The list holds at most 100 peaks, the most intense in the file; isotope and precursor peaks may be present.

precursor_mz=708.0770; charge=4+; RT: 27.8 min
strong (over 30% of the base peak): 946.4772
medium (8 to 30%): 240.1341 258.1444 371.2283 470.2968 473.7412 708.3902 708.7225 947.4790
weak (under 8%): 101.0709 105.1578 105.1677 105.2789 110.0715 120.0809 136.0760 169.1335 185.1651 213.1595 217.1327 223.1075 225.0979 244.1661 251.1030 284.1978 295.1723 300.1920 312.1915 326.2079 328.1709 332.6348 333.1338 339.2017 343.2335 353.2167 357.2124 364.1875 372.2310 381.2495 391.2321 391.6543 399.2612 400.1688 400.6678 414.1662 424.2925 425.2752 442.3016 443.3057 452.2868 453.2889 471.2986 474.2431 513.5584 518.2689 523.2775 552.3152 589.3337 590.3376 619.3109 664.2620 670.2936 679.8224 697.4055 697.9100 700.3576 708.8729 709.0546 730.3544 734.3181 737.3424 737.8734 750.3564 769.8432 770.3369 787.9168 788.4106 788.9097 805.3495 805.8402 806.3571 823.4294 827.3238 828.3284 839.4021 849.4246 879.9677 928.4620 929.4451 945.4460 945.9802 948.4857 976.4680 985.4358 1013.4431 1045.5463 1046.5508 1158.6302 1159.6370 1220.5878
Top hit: HSHMNGYLFNEHAAPFDGSQPTFPK
Assignment confidence: fairly confident
Molecular formula: C128H177N35O37S
Calculated monoisotopic mass: 2828.2765 Da
Mass error: +0.8 ppm
Explained intensity: 10%
From protein: Sulfatase (Amuc_1033, B2UQX4)
Location: 93-117
Organism: Akkermansia muciniphila
Identified fragments: 244.1661: y2 | 391.2321: y3 | 589.3337: y5 | 295.1723: y5++ | 976.4680: y9 | 1220.5878: y11 | 750.3564: y14++ | 945.4460: y17++ | 225.0979: b2 | 664.2620: b6 | 332.6348: b6++ | 827.3238: b7 | 414.1662: b7++ | 734.3181: b12++ | 769.8432: b13++ | 513.5584: b13+++ | 805.3495: b14++ | 1013.4431: b18++ | 700.3576: y6-NH3 | 101.0709: immonium Q | 110.0715: immonium H | 120.0809: immonium F | 136.0760: immonium Y | 333.1338: b6++ iso1 | 590.3376: y5 iso1 | 828.3284: b7 iso1
Apparently also in the isolation window: ASVLVPVMTTGANR (2+), giving 258.1444: b3 | 371.2283: b4 | 470.2968: b5 | 518.2689: y5 | 849.4246: y8 | 946.4772: y9 | 1045.5463: y10 | 1158.6302: y11

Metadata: The material is from Akkermansia muciniphila ATCC BAA-835. The sample: strain: MucT (ATCC BAA-835); material: cells; medium: basal medium; treatment: vehicle control; time: 21 h. Digest: trypsin. Instrument: Orbitrap Exploris 480 (fragmentation by HCD).